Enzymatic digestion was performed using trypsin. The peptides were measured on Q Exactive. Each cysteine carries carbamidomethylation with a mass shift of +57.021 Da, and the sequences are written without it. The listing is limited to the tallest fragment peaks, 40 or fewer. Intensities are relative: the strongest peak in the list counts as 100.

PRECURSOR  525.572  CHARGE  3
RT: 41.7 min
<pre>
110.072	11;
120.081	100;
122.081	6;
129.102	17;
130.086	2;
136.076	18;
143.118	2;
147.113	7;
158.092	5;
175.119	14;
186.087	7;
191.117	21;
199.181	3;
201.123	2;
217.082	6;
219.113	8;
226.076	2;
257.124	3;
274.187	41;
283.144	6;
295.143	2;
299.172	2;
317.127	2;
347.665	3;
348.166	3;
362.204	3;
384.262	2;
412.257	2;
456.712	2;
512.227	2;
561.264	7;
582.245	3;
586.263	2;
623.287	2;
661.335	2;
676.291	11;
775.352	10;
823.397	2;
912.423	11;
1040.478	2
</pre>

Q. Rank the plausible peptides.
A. FANAMQHVDGDDVR (firm)

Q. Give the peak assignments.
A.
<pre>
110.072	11 Imm-H;
120.081	100 Imm-F;
122.081	6 n/a;
129.102	17 n/a;
130.086	2 n/a;
136.076	18 n/a;
143.118	2 n/a;
147.113	7 n/a;
158.092	5 y(1)-NH3;
175.119	14 y(1);
186.087	7 internal-AN;
191.117	21 a(2);
199.181	3 n/a;
201.123	2 n/a;
217.082	6 n/a;
219.113	8 b(2);
226.076	2 n/a;
257.124	3 internal-ANA;
274.187	41 y(2);
283.144	6 n/a;
295.143	2 n/a;
299.172	2 n/a;
317.127	2 internal-NAM;
347.665	3 n/a;
348.166	3 n/a;
362.204	3 n/a;
384.262	2 n/a;
412.257	2 n/a;
456.712	2 y(8)^2+;
512.227	2 y(9)-NH3^2+;
561.264	7 y(5);
582.245	3 n/a;
586.263	2 y(10)^2+;
623.287	2 n/a;
661.335	2 n/a;
676.291	11 y(6);
775.352	10 y(7);
823.397	2 n/a;
912.423	11 y(8);
1040.478	2 y(9)
</pre>

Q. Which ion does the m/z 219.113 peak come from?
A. Ion: b(2). m/z: 219.113. Corresponds to the first 2 residues (FA), charge 1+.